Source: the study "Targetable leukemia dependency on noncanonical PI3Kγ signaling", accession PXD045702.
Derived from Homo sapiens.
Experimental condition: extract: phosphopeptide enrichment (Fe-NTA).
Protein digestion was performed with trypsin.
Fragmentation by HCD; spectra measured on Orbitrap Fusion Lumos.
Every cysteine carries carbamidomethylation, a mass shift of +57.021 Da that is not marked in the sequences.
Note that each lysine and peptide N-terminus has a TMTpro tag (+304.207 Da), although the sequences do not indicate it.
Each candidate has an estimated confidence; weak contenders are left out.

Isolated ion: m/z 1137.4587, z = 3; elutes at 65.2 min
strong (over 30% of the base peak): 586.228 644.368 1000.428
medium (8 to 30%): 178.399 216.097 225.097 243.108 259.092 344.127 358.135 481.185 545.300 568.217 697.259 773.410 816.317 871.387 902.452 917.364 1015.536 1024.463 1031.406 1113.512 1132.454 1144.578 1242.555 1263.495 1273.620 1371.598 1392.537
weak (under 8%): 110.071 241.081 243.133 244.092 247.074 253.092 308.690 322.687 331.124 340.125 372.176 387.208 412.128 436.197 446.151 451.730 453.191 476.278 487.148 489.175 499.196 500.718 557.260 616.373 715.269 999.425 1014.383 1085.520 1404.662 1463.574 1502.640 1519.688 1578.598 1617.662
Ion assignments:
- 243.11: y2 +HS
- 358.14: y3 +D
- 489.18: y4 +M
- 586.23: y5 +P
- 715.27: y6 +E
- 816.32: y7 +T
- 917.36: y8 +T
- 1031.41: y9 +N
- 1132.45: y10 +T
- 1263.50: y11 +M
- 1392.54: y12 +E
- 1463.57: y13 +A
- 1578.60: y14 +D
- 476.28: b2 +GN
- 871.39: b5 +S[+79.9663]VE
- 1000.43: b6 +E
- 1113.51: b7 +L
- 1242.56: b8 +E
- 1371.60: b9 +E
- 1502.64: b10 +M
- 1617.66: b11 +D
- 225.10: y2-H2O
- 340.13: y3-H2O
- 568.22: y5-H2O
- 697.26: y6-H2O
- 1014.38: y9-NH3
- 545.30: b3-H3PO4
- 644.37: b4-H3PO4
- 773.41: b5-H3PO4
- 902.45: b6-H3PO4
- 1015.54: b7-H3PO4
- 1144.58: b8-H3PO4
- 1273.62: b9-H3PO4
- 1404.66: b10-H3PO4
- 1519.69: b11-H3PO4
- 1085.52: a7
- 216.10: int(SQ)
- 241.08: int(EE-H2O)
- 243.13: int(EL)
- 244.09: int(QD)
- 247.07: int(MD)
- 253.09: int(DH)
- 259.09: int(EE)
- 331.12: int(DSQ)
- 344.13: int(PMD)
- 372.18: int(EEL)
- 446.15: int(DSQD)
- 481.19: int(PMDH)
- 110.07: imm(H)
Possible peptides:
  GNS[+79.9663]VEELEEMDSQDAEMTNTTEPMDHS (confidence 99%)
PTMs: phosphorylation on S3
Chemical formula: C126[13C]7H210N33[15N]2O61PS3
Organism: Homo sapiens
Observed mass: 3409.354 Da